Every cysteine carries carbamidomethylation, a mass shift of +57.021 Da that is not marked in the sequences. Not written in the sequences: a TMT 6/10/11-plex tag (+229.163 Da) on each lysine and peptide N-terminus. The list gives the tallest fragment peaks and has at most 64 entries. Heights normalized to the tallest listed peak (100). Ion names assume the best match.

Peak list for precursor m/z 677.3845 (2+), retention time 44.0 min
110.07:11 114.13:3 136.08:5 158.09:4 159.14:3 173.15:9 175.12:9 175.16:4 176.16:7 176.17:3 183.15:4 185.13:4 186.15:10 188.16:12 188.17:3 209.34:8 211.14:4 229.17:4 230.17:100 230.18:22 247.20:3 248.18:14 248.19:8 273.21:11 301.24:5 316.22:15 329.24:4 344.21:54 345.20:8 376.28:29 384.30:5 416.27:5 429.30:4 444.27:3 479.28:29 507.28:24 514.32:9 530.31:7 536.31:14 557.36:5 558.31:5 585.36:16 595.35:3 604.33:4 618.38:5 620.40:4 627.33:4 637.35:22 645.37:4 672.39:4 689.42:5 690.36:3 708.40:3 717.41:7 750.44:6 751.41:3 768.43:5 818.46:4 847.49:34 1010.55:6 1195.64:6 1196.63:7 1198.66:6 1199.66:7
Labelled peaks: 376.28 = y1 +K, 536.31 = y2 +C, 637.35 = y3 +T, 750.44 = y4 +L, 847.49 = y5 +P, 1010.55 = y6 +Y, 344.21 = b1 +N, 507.28 = b2 +Y, 604.33 = b3 +P, 717.41 = b4 +L, 818.46 = b5 +T, 316.22 = a1, 479.28 = a2, 689.42 = a4, 136.08 = immonium Y, 230.17 = tag ion
Candidates:
1. NYPLTCK (confident, 99%)
Molecular formula: C55[13C]8H102N12[15N]2O16S
Matched intensity: 55%
Backbone bonds with an ion: 6 of 6
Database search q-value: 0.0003
Protein: F-BAR and double SH3 domains protein 2 (FCHSD2, O94868)
Protein's organism: Homo sapiens
Neutral mass: 1352.754 Da

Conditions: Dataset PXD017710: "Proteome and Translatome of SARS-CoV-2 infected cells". The sample was obtained from Homo sapiens. Recorded for this sample: run type: fraction series; material: cells; fraction: 5. The proteins were cleaved with trypsin. Instrument used: Q Exactive HF. Fragmentation used: HCD.